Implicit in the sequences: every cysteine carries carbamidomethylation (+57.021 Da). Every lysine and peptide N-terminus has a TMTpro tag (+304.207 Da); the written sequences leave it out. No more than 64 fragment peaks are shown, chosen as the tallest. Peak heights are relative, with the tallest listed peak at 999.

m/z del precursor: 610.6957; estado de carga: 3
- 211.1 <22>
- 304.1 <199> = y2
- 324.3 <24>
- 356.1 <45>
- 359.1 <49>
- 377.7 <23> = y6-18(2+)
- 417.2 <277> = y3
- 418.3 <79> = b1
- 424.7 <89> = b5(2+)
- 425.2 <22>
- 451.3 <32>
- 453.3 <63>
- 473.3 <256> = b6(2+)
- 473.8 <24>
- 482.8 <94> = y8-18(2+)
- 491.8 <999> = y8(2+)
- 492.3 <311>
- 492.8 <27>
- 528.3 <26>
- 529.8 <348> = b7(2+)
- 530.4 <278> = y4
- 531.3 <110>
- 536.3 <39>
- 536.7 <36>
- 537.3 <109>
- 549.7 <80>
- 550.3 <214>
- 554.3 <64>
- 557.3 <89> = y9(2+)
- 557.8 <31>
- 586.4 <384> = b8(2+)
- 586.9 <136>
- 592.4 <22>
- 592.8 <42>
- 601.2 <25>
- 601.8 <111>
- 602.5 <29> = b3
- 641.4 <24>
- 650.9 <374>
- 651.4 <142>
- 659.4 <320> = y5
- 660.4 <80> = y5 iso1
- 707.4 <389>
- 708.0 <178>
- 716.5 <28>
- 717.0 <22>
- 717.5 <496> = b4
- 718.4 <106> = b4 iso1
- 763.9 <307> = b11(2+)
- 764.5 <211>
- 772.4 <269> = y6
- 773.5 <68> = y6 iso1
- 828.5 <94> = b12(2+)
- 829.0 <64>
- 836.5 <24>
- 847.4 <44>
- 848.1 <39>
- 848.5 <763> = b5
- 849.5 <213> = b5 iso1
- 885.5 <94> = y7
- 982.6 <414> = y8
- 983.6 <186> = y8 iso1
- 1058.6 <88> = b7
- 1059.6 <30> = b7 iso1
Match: LIADMPILELIER, probability 99%
Mods: only the fixed ones | Mass error: -0.2 ppm | Matched intensity: 68% | Cleavages seen: 11 of 12 | Observed mass: 1829.065 Da | Order not fixed by the main ion series: I2-A3

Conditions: Organism: Streptomyces formicae. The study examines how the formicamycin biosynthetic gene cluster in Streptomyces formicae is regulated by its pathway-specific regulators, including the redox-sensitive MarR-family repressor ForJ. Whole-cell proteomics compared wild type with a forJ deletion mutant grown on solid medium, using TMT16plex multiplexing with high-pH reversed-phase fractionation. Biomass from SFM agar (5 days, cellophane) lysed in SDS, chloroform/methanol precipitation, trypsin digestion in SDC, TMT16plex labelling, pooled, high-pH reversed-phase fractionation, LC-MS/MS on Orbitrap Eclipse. The digesting enzyme was trypsin. Data were collected with CID fragmentation on Orbitrap Eclipse. The fragment scans are low resolution (about ±0.5 m/z).